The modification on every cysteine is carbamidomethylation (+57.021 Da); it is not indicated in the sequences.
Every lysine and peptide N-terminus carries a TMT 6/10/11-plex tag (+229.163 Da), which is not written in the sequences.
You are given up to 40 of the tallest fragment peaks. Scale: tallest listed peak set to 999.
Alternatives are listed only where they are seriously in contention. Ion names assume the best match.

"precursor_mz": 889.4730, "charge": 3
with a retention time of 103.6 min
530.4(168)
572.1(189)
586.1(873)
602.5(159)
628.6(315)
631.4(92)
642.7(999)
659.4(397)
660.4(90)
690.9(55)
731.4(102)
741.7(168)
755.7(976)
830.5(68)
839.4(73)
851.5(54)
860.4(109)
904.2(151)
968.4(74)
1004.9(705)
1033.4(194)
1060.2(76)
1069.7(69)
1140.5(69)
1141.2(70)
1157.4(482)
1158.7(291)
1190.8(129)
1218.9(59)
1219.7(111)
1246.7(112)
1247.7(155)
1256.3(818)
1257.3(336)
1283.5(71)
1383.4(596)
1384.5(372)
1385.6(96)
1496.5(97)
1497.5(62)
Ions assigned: 602.5 y5, 731.4 y6 +E, 860.4 y7 +E, 1157.4 y10 +PAE, 1383.4 y12 +PE, 1004.9 y16^2, 1190.8 y20^2, 530.4 b4, 659.4 b5 +E, 586.1 b8^2 +PGK, 1283.5 b9 +L, 642.7 b9^2, 690.9 b10^2 +P, 755.7 b11^2 +E, 839.4 b13^2 +PA, 904.2 b14^2 +E, 968.4 b15^2 +E, 1033.4 b16^2 +E, 1246.7 b20^2, 1060.2 y17-18^2, 830.5 b13-18^2, 631.4 a5, 660.4 b5 isotope, 1384.5 y12 isotope
Rank 1: GGGEEPGKLPEPAEEESQVLR
Match probability: 99%
Molecular formula: C109[13C]8H190N28[15N]2O40; Calculated monoisotopic mass: 2665.3965 Da; Bonds covered: 12 of 20; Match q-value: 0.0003; From protein: Protein lin-28 homolog B (LIN28B, Q6ZN17); Protein positions: 9-29; Taxon: Homo sapiens; Neutral mass: 2665.397 Da

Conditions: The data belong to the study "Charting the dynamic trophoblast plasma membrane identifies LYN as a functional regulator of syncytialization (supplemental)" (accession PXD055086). The sample was prepared from Homo sapiens. Experimental condition: extract: streptavidin enrichment of proximity-biotinylated plasma membrane proteins. Protease for the digest: trypsin. The measurements used Orbitrap Fusion Lumos as the mass spectrometer and CID for fragmentation. Fragments were measured at unit resolution, so match them within 0.5 m/z.